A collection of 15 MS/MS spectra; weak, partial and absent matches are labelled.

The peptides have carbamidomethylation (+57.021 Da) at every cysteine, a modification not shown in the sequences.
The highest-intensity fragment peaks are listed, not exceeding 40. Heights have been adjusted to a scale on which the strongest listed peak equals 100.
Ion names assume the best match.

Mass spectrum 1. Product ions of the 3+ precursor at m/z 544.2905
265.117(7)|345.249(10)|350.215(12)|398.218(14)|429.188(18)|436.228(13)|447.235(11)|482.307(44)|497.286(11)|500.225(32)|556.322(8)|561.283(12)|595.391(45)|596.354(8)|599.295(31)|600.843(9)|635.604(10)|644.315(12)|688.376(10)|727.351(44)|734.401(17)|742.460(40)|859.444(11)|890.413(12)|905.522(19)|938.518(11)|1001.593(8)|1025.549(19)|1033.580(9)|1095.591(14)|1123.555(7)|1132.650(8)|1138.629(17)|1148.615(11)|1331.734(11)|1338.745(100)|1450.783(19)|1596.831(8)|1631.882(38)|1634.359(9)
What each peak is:
mz,ion
1338.745,y11
1025.549,y8
1450.783,y12-NH3
1138.629,y9
734.401,y12²⁺
938.518,y7
447.235,y3
688.376,y5
265.117,a2
Call: YESLISHIQLHYK
Certainty: high
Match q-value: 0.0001
Observed mass: 1629.850 Da
Stretches of unproven order: S3-L4, H7-I8, Q9-L10, H11-K13

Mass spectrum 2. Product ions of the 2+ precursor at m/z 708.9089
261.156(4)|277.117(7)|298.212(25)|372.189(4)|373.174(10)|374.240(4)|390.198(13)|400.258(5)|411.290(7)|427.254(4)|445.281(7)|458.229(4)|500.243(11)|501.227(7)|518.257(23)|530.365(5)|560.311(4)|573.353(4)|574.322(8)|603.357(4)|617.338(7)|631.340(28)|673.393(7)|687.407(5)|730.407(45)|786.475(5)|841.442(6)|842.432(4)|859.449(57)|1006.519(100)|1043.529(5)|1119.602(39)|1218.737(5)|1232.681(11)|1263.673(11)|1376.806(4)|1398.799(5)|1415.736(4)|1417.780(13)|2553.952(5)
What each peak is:
mz,ion
1006.519,y8
859.449,y7
730.407,y6
1119.602,y9
631.340,y5
298.212,b3
518.257,y4
390.198,y3
1232.681,y10
500.243,y4-H2O
373.174,y3-NH3
445.281,int(ALLF)
277.117,int(FE)
501.227,y4-NH3
841.442,y7-H2O
786.475,b7
687.407,b6
842.432,y7-NH3
372.189,y3-H2O
374.240,int(LLF)
Call: LALLFEVLQQDK
Certainty: high
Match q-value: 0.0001
Observed mass: 1415.803 Da
Stretches of unproven order: L1-A2, Q10-K12

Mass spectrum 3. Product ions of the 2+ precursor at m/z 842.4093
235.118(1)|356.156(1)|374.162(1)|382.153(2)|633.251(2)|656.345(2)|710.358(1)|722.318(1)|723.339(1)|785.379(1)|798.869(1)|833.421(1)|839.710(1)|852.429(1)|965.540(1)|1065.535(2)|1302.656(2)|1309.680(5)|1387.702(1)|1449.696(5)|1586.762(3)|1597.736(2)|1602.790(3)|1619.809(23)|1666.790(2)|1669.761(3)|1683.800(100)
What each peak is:
mz,ion
1683.800,precursor
1449.696,y11
1586.762,y12
382.153,b3
1302.656,y10
633.251,b5
235.118,b2
710.358,y5
Call: PHM[Oxidation]HNIVEYMLQR
Certainty: fairly high
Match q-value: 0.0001
Observed mass: 1682.804 Da
Stretches of unproven order: H4-N5, I6-E8, Y9-R13

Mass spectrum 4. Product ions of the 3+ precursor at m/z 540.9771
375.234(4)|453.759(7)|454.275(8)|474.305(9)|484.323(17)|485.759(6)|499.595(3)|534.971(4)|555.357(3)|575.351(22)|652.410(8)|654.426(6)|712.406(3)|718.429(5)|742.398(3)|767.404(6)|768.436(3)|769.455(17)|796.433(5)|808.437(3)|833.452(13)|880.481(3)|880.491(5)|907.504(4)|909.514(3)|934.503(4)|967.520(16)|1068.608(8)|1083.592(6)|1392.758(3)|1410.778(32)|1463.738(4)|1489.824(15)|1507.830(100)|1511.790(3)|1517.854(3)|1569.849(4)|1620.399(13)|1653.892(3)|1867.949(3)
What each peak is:
mz,ion
1507.830,y14
1410.778,y13
575.351,y5
1489.824,y14-H2O
474.305,y4
454.275,int(PSLR)
375.234,y3
534.971,precursor-H2O³⁺
1392.758,y13-H2O
909.514,b9
712.406,y6
Call: LPSLRPSASHTVTVR
Certainty: fairly high
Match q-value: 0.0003
Observed mass: 1619.909 Da
Stretches of unproven order: S3-S9, T13-R15

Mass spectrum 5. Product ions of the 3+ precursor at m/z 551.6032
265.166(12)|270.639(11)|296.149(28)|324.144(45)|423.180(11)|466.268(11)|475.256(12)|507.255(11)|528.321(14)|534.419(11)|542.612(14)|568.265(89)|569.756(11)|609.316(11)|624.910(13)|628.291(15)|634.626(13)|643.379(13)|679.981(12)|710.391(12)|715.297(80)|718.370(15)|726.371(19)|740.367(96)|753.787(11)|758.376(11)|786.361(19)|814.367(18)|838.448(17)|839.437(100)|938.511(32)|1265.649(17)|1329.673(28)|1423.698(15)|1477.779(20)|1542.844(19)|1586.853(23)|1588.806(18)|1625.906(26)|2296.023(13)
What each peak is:
mz,ion
839.437,y8
740.367,y7
568.265,b4
715.297,b5
324.144,b2
938.511,y9
1329.673,y12
296.149,a2
726.371,y13-CH4SO²⁺
814.367,b6
528.321,y5
758.376,y13²⁺
Call: HWPFM[Oxidation]VVN[Ammonia-loss]DAGRPK
Certainty: medium
Observed mass: 1651.788 Da

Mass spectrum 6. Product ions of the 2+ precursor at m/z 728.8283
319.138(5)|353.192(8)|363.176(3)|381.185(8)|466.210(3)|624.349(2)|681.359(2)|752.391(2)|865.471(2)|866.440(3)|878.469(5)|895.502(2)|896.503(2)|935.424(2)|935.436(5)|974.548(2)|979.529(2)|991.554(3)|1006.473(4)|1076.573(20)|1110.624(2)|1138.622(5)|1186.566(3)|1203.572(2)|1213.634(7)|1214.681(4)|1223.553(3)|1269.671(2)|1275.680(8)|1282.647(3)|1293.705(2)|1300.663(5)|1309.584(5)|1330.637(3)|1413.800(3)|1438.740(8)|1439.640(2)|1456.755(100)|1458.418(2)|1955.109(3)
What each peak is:
mz,ion
1309.584,y13
935.436,y9
1006.473,y10
Call: FSTDAGFHFAGDGK
Certainty: low
Observed mass: 1455.642 Da

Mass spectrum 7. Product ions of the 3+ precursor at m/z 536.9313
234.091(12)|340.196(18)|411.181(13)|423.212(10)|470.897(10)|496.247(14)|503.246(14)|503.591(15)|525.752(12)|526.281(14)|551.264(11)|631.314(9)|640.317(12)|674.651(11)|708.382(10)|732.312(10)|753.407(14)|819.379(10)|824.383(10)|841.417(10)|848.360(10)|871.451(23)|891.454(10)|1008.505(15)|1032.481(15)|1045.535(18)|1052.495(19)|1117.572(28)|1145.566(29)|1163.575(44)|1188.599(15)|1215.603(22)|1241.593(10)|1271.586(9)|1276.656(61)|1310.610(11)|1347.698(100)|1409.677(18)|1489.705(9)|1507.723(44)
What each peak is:
mz,ion
1347.698,y11
1276.656,y10
1163.575,y9
1507.723,y12
340.196,y3
503.246,y12³⁺
753.407,y6
411.181,int(LCH)
525.752,y8²⁺
234.091,a2
640.317,y5
Call: TCAILCHIYHHAL
Certainty: high
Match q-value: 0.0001
Observed mass: 1607.772 Da
Stretches of unproven order: C6-H7, Y9-H10, H11-L13

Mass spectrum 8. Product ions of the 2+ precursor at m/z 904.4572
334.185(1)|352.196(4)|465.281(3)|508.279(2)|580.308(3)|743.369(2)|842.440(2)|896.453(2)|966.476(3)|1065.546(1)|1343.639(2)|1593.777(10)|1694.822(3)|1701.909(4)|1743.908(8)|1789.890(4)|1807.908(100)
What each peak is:
mz,ion
1807.908,precursor
1593.777,y13
352.196,b3
1694.822,y14
465.281,b4
966.476,y8
580.308,b5
842.440,b7
743.369,b6
508.279,y4
1343.639,y11
1065.546,y9
334.185,b3-H2O
Call: LTHLDYVDTEIIM[Oxidation]TK
Certainty: high
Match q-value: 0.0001
Observed mass: 1806.900 Da
Stretches of unproven order: D8-I11, I12-K15

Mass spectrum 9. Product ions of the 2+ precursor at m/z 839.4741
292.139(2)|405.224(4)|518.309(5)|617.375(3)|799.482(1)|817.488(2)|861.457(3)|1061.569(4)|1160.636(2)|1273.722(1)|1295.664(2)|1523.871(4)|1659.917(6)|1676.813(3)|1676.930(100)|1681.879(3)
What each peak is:
mz,ion
518.309,b5
1061.569,y9
1523.871,y13
405.224,b4
617.375,b6
861.457,y7
292.139,b3
1160.636,y10
817.488,b8
1273.722,y11
799.482,b8-H2O
Call: PGHLLVSIGQFRPEK
Certainty: fairly high
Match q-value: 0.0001
Observed mass: 1676.934 Da
Stretches of unproven order: P1-G2, S7-I8, G9-K15

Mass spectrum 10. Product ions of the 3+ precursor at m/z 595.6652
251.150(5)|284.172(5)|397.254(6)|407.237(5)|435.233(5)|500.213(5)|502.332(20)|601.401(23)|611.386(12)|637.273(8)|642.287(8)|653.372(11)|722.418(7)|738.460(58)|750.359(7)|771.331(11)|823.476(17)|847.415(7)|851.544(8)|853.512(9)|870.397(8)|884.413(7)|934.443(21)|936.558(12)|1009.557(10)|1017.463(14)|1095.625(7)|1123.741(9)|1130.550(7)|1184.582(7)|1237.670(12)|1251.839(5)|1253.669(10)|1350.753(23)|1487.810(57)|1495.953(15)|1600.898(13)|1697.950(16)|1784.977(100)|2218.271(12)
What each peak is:
mz,ion
1697.950,y14
653.372,y5
397.254,y3
284.172,y2
Call: SLVVTNEYLLQQLHK
Certainty: very low
Close rivals: IAYSILWDLKFLM[Oxidation]R (very low)
More than one peptide fits the precursor and some of the fragments.
Observed mass: 1783.974 Da

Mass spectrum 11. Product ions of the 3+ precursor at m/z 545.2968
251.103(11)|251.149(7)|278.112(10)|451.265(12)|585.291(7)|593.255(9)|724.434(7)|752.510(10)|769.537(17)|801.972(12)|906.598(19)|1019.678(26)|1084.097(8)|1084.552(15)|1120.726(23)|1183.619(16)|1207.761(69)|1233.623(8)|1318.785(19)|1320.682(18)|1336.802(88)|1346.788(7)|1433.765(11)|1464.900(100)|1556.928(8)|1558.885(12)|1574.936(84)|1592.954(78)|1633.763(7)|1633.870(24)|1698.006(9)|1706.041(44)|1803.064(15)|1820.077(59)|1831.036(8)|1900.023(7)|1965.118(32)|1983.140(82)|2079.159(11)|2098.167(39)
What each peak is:
mz,ion
1633.870,precursor
1320.682,y11
1183.619,y10
1084.552,y9
451.265,b4
1433.765,y12
Call: SILHVYSSLNHVHK
Certainty: medium
Observed mass: 1632.869 Da

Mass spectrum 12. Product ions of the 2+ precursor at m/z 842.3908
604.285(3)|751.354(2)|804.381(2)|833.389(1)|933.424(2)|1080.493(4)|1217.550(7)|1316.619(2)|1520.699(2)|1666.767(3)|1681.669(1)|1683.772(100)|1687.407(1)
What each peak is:
mz,ion
1683.772,precursor
1217.550,y10
1080.493,y9
604.285,b5
804.381,y7
933.424,y8
1316.619,y11
751.354,b6
1520.699,y13
833.389,precursor-H2O²⁺
Call: YGFVHFETQEAAER
Certainty: fairly high
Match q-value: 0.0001
Observed mass: 1682.767 Da
Stretches of unproven order: G2-F3, T8-R14

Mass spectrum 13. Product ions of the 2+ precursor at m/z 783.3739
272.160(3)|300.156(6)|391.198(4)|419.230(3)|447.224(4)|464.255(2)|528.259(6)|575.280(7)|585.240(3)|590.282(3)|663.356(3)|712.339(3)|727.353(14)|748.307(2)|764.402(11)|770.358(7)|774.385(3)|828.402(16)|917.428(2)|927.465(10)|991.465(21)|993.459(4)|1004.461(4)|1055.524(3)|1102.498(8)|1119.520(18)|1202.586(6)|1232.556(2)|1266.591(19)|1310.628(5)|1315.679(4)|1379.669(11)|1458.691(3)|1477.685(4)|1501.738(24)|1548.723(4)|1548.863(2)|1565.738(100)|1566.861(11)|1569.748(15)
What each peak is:
mz,ion
1565.738,precursor
991.465,y8
1266.591,y10
1119.520,y9
828.402,y7
727.353,y6
764.402,y7-CH4SO
1379.669,y11
927.465,y8-CH4SO
1102.498,y9-NH3
575.280,b5
528.259,y4
300.156,b3
1202.586,y10-CH4SO
447.224,b4
1315.679,y11-CH4SO
391.198,y3
1477.685,y12-NH3
419.230,a4
272.160,a3
663.356,y6-CH4SO
1055.524,y9-CH4SO
Call: ADIFQYTAQHM[Oxidation]PK
Certainty: high
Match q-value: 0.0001
Observed mass: 1564.733 Da
Stretches of unproven order: A1-D2, A8-Q9, M11-K13

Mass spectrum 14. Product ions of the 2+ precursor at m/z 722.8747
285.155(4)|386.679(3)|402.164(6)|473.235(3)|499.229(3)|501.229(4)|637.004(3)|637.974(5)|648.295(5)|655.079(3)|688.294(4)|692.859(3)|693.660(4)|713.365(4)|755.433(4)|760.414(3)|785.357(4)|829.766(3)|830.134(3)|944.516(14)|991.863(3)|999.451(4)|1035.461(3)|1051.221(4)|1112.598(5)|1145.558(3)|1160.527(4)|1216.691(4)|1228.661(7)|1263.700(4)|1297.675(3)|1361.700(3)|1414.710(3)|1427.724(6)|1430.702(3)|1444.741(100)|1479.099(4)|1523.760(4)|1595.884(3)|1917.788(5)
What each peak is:
mz,ion
1444.741,precursor
944.516,y8
1228.661,y11
402.164,b4
648.295,b6
785.357,b7
999.451,b9
501.229,b5
473.235,a5
Call: SENAVFHVDLVSK
Certainty: high
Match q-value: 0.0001
Observed mass: 1443.735 Da
Stretches of unproven order: S1-E2, N3-A4, V8-D9, L10-K13

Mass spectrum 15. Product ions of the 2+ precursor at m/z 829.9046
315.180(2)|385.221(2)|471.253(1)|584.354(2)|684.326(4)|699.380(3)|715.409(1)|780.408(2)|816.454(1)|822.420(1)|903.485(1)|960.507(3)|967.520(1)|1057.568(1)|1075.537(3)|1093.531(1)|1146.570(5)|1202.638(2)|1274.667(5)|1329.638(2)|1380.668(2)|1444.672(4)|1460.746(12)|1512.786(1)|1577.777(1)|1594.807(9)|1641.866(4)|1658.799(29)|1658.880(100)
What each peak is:
mz,ion
1658.799,precursor
1444.672,y13
684.326,y6
1329.638,y12
1380.668,y13-CH4SO
967.520,y9
Call: TLDM[Oxidation]QSGIIHAAEEK
Certainty: fairly high
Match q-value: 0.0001
Observed mass: 1657.795 Da
Stretches of unproven order: T1-L2, M4-S6, G7-I9, H10-K15

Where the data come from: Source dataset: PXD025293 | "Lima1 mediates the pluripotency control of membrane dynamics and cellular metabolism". Sample species: Mus musculus. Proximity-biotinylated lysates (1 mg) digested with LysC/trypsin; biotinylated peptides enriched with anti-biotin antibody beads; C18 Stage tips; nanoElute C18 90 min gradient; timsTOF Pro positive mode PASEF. Digestion of the proteins employed trypsin. The data come from timsTOF Pro. The peak lists were processed by MaxQuant, which moves fragments of known charge to their 1+ m/z.